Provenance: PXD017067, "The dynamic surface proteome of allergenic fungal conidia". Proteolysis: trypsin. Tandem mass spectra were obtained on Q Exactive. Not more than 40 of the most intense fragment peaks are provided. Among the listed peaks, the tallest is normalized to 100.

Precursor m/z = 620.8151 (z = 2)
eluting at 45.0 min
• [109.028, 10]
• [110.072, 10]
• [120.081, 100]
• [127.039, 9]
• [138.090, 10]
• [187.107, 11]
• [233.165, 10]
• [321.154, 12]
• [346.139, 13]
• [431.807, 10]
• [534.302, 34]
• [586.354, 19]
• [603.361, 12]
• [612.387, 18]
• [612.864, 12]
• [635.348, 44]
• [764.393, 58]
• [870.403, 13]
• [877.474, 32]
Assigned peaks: imm. F at 120.081; y_6 at 764.393; y_5 at 635.348; y_4 at 534.302; y_7 at 877.474; b_3-H2O at 346.139; y_2-NH3 at 321.154
Best hit: ESFLETPVYR (prob. 90%)
Modifications: none
Share of listed intensity explained: 67%
Bonds covered: 4 of 9
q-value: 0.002
Source protein: Laccase abr2 (abr2, E9RBR0)
Residues: 517-526
Observed mass: 1239.616 Da
Specificity: one end was not made by the enzyme
Order not shown by the fragments: E1-F3, P7-R10